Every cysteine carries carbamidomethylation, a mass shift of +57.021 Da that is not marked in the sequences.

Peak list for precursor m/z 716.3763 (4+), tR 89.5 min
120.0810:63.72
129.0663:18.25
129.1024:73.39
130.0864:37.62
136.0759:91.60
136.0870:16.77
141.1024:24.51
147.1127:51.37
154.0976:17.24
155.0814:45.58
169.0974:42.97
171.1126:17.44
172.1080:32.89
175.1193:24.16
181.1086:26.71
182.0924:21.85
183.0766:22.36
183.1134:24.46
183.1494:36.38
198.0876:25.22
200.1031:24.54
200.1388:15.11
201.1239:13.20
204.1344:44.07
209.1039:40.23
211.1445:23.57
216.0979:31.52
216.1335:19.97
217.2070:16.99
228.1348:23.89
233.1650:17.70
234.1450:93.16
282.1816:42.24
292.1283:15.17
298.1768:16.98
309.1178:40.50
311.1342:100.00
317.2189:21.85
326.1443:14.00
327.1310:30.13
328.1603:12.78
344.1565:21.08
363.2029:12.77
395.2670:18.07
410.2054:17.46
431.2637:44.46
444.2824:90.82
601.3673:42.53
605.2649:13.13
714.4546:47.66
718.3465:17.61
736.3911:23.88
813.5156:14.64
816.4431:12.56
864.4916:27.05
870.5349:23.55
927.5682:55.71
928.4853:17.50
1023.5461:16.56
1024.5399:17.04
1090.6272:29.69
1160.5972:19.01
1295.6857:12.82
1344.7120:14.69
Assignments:
- y1 +K, 147.1127
- y2 +S, 234.1450
- y4 +PI, 444.2824
- y6 +YE, 736.3911
- y9 +STV, 1023.5461
- y10 +H, 1160.5972
- y12 +IA, 1344.7120
- b2 +QA, 200.1031
- b3 +Q, 328.1603
- b15(2+), 816.4431
- y1-18, 129.1024
- y1-17, 130.0864
- y2-18, 216.1335
- b2-18, 182.0924
- b2-17, 183.0766
- b3-17, 311.1342
- b4-17, 410.2054
- a2, 172.1080
- int PAL, 282.1816
- int PIS, 298.1768
- int HST, 326.1443
- int PALI, 395.2670
- imm(Y), 136.0759
Assignment: QAQVVM[Oxidation]HDQAPALIIAHSTVYEPISK 0.90
Modified residues: oxidation on M6
Explained intensity: 44%
Backbone bonds with an ion: 10 of 25
Protein: Dipeptide ABC transporter, substrate-binding protein (dppA, B4EZ87)
Measured neutral mass: 2861.476 Da

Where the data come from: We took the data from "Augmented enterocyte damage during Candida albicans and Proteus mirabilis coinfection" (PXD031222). Organisms in this study: Candida albicans and Proteus mirabilis HI4320. The sample: strain: HI4320; medium: KBM cell culture medium; treatment: none (unconditioned medium); time: 5 h. Digested with trypsin. Spectra were acquired on Q Exactive HF.